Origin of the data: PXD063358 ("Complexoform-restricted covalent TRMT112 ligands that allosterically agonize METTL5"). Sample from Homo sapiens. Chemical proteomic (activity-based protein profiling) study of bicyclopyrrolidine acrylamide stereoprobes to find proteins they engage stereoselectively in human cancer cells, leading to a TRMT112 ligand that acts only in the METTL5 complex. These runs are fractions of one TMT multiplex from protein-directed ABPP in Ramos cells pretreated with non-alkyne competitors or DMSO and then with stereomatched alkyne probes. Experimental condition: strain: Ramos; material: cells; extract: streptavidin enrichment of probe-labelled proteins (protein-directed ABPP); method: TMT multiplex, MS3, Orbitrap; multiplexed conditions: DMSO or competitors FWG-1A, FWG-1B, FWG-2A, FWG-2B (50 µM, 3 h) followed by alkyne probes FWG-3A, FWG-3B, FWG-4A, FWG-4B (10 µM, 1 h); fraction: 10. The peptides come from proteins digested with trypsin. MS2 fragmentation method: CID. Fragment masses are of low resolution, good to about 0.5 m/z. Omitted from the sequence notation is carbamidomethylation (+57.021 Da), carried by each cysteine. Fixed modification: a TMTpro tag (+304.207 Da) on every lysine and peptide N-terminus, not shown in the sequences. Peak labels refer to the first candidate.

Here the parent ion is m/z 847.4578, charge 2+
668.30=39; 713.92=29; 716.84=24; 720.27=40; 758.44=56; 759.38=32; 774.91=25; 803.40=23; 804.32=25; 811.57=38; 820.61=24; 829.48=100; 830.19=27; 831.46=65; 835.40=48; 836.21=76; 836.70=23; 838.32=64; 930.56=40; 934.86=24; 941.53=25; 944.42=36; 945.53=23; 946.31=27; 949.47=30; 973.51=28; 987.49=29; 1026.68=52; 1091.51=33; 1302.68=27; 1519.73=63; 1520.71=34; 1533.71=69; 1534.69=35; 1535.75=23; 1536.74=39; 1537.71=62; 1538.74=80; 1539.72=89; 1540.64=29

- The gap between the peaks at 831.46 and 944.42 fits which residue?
  A gap of 112.96 fits leucine or isoleucine (L/I), residue mass 113.08.

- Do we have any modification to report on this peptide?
  None.

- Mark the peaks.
  1026.68 -> y8+; 1302.68 -> y10+; 668.30 -> b3+; 831.46 -> b4+; 944.42 -> b5+; 1091.51 -> b6+; 1519.73 -> b10+; 803.40 -> a4+; 838.32 -> parent-H2O++; 945.53 -> b5+ 13C; 1520.71 -> b10+ 13C

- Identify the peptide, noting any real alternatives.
    SFEYLFSLIDR: 99%